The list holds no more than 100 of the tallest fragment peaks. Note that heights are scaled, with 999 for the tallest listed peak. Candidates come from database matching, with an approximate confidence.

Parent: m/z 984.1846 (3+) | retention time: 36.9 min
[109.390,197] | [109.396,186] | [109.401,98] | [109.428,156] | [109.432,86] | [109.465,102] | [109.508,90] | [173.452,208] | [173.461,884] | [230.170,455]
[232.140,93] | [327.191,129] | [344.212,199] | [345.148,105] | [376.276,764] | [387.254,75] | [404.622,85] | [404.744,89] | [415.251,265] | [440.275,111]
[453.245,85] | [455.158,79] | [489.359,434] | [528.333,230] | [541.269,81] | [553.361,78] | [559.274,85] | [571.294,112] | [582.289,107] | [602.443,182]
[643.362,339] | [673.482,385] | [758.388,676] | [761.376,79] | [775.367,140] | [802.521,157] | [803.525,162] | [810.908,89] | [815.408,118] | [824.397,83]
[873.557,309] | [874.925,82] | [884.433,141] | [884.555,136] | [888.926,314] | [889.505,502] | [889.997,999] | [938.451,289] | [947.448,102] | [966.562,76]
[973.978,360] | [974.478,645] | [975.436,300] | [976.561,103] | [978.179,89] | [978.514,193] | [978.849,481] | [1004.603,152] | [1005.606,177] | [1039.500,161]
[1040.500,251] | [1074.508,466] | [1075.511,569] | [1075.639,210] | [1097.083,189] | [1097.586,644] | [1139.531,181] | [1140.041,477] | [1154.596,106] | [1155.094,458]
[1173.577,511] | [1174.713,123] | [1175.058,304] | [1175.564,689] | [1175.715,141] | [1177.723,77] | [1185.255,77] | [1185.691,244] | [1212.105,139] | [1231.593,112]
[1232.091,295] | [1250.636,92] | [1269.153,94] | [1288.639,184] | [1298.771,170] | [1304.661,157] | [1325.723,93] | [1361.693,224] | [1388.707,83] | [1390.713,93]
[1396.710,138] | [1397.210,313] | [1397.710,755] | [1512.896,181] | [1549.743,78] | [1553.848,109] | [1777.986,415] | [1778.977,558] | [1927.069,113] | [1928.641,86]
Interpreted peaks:
m/z 376.276: y1 +K[+229.1629]
m/z 489.359: y2 +I
m/z 602.443: y3 +L
m/z 673.482: y4 +A
m/z 802.521: y5 +E
m/z 873.557: y6 +A
m/z 1004.603: y7 +M
m/z 1075.639: y8 +A
m/z 1174.713: y9 +V
m/z 1325.723: y10 +E[+21.9819]
m/z 1777.986: y16
m/z 1097.083: y20++
m/z 1154.596: y21++ +D
m/z 1212.105: y22++ +D
m/z 344.212: b1 +[+229.1629]-N
m/z 415.251: b2 +A
m/z 528.333: b3 +I
m/z 643.362: b4 +D
m/z 758.388: b5 +D
m/z 815.408: b6 +G
m/z 975.436: b7 +C[+57.0215]
m/z 1074.508: b8 +V
m/z 1173.577: b9 +V
m/z 387.254: a2
m/z 947.448: a7
m/z 978.179: precursor-H2O+++
m/z 978.514: precursor-NH3+++
m/z 453.245: int(PGAGAV)
m/z 230.170: intact tag
m/z 803.525: y5 M+1
m/z 978.849: precursor-NH3+++ M+1
m/z 1005.606: y7 M+1
m/z 1075.511: b8 M+1
m/z 1175.715: y9 M+1
m/z 1778.977: y16 M+1
Suggested sequence: [+229.1629]-NAIDDGC[+57.0215]VVPGAGAVEVAMAEALIK[+229.1629], carrying a sodium ion in place of a proton (+21.982 Da) at an undetermined site (90%)
Protein: T-complex protein 1 subunit zeta (CCT6A, P40227)
Position in protein: 400-424

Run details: The origin of the sample is Homo sapiens. Conditions of this sample: material: sperm from semen; clinical group: normal. The digest was prepared with trypsin. Spectra were recorded on Orbitrap Fusion using HCD fragmentation.